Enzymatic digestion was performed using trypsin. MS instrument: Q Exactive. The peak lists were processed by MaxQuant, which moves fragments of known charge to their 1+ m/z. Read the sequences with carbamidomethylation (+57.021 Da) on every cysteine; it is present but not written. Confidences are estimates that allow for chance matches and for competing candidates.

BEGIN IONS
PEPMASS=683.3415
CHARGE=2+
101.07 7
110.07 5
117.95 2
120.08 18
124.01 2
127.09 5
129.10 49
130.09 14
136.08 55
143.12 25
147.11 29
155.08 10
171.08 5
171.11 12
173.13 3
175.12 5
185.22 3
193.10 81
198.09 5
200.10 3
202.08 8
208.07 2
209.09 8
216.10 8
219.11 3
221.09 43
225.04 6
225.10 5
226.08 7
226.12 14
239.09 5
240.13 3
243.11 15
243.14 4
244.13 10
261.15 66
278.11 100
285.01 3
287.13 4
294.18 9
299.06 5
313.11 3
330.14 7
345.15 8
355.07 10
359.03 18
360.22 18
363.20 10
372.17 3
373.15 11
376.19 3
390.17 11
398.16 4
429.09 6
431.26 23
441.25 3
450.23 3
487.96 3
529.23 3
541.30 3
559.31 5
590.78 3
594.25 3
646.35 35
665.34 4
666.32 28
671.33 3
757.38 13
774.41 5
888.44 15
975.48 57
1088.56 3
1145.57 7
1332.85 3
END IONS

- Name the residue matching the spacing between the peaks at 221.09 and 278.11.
  Between the peaks lies a gap of 57.02, matching glycine (G), for which the residue mass is 57.02.

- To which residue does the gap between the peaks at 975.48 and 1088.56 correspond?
  The spacing of 113.08 matches leucine or isoleucine (L/I), whose residue mass is 113.08.

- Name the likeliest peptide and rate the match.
  GYGLSNQSQAVNK (confidence 99%)

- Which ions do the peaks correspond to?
  278.11 (b_3), 193.10 (a_2), 261.15 (y_2), 975.48 (y_9), 136.08 (Imm-Y), 129.10 (y_1-H2O), 221.09 (b_2), 646.35 (y_6), 147.11 (y_1), 143.12 (internal-GL-CO), 431.26 (y_4), 360.22 (y_3), 243.11 (internal-NQ), 888.44 (y_8), 130.09 (y_1-NH3), 757.38 (y_7-NH3), 171.11 (internal-GL), 244.13 (y_2-NH3), 202.08 (internal-SN), 216.10 (internal-QS), 1145.57 (y_11), 330.14 (internal-SNQ), 101.07 (Imm-Q), 774.41 (y_7), 559.31 (y_5), 198.09 (internal-QS-H2O), 287.13 (internal-SQA), 243.14 (y_2-H2O), 1088.56 (y_10), 200.10 (internal-QA)

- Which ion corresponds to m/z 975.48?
  m/z 975.48 represents y_9, namely the last 9 residues (SNQSQAVNK), charge 1+.